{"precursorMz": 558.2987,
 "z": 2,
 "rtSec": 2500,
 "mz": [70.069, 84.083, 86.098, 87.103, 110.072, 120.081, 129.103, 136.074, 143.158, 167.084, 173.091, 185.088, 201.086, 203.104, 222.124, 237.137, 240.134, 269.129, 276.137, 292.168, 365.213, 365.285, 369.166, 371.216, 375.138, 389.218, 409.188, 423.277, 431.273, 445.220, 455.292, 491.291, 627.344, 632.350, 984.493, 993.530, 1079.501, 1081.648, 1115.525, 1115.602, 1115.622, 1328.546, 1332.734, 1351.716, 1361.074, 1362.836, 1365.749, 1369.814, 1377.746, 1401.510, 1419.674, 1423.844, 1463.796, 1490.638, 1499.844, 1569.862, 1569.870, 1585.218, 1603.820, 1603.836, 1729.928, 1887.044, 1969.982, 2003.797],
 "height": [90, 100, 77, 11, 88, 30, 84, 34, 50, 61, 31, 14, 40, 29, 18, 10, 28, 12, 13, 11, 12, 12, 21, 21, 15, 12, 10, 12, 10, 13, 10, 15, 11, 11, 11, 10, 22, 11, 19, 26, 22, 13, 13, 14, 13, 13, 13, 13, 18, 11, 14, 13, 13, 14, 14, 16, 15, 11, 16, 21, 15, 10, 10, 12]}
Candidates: not identified

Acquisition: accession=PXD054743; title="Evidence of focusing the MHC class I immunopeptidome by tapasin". Organism(s): Homo sapiens. Experimental condition: strain: LCL 721.220; material: B-lymphoblast cell line; genotype: HLA-B*44:02 with tapasin; extract: MHC class I immunoaffinity purified peptides, acid eluted; fraction: 7. Data were acquired on peptides that had not been treated with a protease. The instrument used was TripleTOF 5600.